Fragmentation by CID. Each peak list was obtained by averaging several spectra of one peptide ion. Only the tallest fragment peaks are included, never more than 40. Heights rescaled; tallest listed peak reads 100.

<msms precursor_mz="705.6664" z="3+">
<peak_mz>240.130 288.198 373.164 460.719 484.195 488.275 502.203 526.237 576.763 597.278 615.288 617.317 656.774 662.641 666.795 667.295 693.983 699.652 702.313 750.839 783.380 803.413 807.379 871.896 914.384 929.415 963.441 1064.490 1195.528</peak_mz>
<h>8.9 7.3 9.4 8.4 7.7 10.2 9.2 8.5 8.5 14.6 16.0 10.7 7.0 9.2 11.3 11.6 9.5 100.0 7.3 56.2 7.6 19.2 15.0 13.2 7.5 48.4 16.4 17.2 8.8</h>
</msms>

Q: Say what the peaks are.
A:
* 288.198 = y2 +IR
* 488.275 = y4 +AE
* 617.317 = y5 +E
* 803.413 = y7 +VS
* 963.441 = y8 +C[Carbamidomethyl]
* 1064.490 = y9 +T
* 1195.528 = y10 +M
* 666.795 = y11++ +H
* 702.313 = y12++ +A
* 750.839 = y13++ +P
* 807.379 = y14++ +L
* 871.896 = y15++ +E
* 929.415 = y16++ +D
* 662.641 = y17+++ +K
* 373.164 = b3 +EKD
* 502.203 = b4 +E
* 615.288 = b5 +L
* 783.380 = b7 +PA
* 460.719 = b8++ +H
* 526.237 = b9++ +M
* 576.763 = b10++ +T
* 656.774 = b11++ +C[Carbamidomethyl]
* 914.384 = b16++
* 240.130 = b2-H2O
* 484.195 = b4-H2O
* 597.278 = b5-H2O
* 699.652 = precursor-H2O+++
* 667.295 = y11++ iso1

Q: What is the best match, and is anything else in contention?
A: EKDELPAHMTC[Carbamidomethyl]VSEAEIR (prob. 0.99)